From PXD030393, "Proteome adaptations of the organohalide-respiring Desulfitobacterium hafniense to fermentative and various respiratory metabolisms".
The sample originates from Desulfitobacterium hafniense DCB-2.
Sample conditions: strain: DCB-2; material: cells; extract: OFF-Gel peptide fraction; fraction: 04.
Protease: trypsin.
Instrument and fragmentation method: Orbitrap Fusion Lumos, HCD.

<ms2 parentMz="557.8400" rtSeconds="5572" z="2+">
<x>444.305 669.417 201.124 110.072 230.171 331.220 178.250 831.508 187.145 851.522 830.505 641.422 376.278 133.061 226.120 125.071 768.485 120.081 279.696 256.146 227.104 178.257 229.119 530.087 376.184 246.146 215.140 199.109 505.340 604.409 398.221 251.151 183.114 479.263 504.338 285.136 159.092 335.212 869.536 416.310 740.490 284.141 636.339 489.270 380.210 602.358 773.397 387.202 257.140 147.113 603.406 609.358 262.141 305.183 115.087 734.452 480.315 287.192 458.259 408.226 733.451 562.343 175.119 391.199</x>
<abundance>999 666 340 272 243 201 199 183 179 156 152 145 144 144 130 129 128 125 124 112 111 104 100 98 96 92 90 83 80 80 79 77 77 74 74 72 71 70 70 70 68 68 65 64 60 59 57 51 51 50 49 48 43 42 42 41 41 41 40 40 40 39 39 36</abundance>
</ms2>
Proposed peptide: [TMT6plex]-TLPQVTLN
Match probability: 0.99
Calculated mass: 1113.6597 Da; Intensity explained: 40%; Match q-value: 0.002; Protein: Ig domain protein group 2 domain protein (Dhaf_4476, B8FWI0); Species: Desulfitobacterium hafniense; Termini: one end was not made by the enzyme; Order not fixed by the main ion series: P3-Q4
Fragment matches: 133.06 y1 +N, 246.15 y2 +L, 331.22 b1 +[TMT6plex]-T, 444.31 b2 +L, 669.42 b4 +PQ, 768.49 b5 +V, 869.54 b6 +T, 229.12 y2-NH3, 851.52 b6-H2O, 416.31 a2, 641.42 a4, 740.49 a5, 230.17 whole tag